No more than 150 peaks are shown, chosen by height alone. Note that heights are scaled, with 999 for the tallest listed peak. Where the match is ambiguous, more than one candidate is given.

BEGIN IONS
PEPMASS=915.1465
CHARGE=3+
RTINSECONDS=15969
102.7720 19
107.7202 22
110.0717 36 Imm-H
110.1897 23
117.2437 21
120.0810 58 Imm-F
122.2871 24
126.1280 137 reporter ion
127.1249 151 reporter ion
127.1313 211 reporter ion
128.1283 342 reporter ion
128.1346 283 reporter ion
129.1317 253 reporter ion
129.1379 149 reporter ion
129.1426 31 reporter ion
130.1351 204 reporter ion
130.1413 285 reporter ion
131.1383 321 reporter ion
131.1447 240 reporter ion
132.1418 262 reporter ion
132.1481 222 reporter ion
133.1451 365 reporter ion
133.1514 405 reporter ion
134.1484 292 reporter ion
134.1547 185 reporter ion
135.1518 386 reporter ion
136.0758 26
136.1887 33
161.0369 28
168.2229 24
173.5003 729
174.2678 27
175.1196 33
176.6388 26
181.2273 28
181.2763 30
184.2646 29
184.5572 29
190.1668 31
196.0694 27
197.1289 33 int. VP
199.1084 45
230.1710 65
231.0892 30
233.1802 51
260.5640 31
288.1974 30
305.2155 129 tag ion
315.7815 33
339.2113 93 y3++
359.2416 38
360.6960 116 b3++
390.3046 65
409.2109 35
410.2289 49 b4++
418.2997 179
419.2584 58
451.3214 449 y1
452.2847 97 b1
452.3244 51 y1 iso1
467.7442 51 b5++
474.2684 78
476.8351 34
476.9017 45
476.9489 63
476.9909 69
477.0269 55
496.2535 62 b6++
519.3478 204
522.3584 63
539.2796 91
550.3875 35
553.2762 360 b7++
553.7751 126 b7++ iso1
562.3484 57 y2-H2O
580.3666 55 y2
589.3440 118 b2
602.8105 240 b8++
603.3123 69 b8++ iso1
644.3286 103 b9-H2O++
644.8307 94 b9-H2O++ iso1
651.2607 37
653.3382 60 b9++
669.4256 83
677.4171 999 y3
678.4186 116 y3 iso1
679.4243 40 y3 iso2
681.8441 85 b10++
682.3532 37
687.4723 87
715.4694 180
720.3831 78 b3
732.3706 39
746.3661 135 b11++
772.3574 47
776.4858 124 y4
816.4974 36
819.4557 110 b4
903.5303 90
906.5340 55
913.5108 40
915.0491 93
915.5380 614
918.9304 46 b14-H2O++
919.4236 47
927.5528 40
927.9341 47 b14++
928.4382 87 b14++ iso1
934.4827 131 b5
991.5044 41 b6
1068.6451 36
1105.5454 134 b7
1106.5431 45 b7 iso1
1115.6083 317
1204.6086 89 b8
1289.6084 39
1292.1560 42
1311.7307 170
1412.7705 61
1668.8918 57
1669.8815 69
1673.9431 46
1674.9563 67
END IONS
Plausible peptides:
- (tmtpro)-FHMVDGNVTGEFTDLVPEK(tmtpro) 99%
Modified residues: a TMTpro tag on the N-terminus and a TMTpro tag on K19 | Chemical formula: C111[13C]14H193N25[15N]4O37S | Precursor error: -0.3 ppm | Share of listed intensity explained: 65% | Protein match: Activator of 90 kDa heat shock protein ATPase homolog 1 (Ahsa1, Q8BK64) | Position in protein: 250-268 | Neutral mass: 2742.418 Da | Order taken from the database: F12-D14
Likely interfering peptide: (tmtpro)-LTPVPDSFFAK(tmtpro), charge 2, m/z 915.54; its peaks: 519.3478 b2; 522.3584 y2; 669.4256 y3; 715.4694 b4; 816.4974 y4; 903.5303 y5; 927.5528 b6; 1115.6083 y7; 1311.7307 y9; 1412.7705 y10

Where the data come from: The sample was prepared from Mus musculus. The digesting enzyme was trypsin. Fragment spectra were generated by HCD and measured on Orbitrap Fusion.